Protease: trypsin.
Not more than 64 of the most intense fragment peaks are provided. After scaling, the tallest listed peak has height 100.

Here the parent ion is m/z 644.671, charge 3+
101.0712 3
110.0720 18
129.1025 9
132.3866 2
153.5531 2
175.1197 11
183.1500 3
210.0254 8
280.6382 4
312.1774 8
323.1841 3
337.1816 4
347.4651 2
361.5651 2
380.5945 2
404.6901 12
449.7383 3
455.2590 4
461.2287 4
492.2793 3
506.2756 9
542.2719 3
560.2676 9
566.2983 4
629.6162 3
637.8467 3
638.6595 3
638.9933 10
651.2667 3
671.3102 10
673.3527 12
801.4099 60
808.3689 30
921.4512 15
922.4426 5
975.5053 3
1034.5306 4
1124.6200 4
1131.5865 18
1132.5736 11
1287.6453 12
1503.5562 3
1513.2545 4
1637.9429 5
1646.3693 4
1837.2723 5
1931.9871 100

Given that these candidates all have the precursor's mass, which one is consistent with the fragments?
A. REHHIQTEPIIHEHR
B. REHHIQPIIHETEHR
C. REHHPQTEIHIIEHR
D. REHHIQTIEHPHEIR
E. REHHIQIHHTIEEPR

B fits best. How many b and y ions does each candidate match? 9 for A, 19 for B, 4 for C, 8 for D and 8 for E.

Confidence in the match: 0.99
Annotation: 175.1197 y1 +R | 312.1774 y2 +H | 542.2719 y4 +TE | 671.3102 y5 +E | 808.3689 y6 +H | 404.6901 y6^2 | 921.4512 y7 +I | 461.2287 y7^2 | 1034.5306 y8 +I | 1131.5865 y9 +P | 566.2983 y9^2 | 560.2676 b4 | 280.6382 b4^2 | 673.3527 b5 +I | 337.1816 b5^2 | 801.4099 b6 +Q | 449.7383 b7^2 +P | 506.2756 b8^2 +I | 1124.6200 b9 +I | 638.6595 parent-H2O^3 | 638.9933 parent-NH3^3 | 1931.9871 parent | 101.0712 imm. Q | 110.0720 imm. H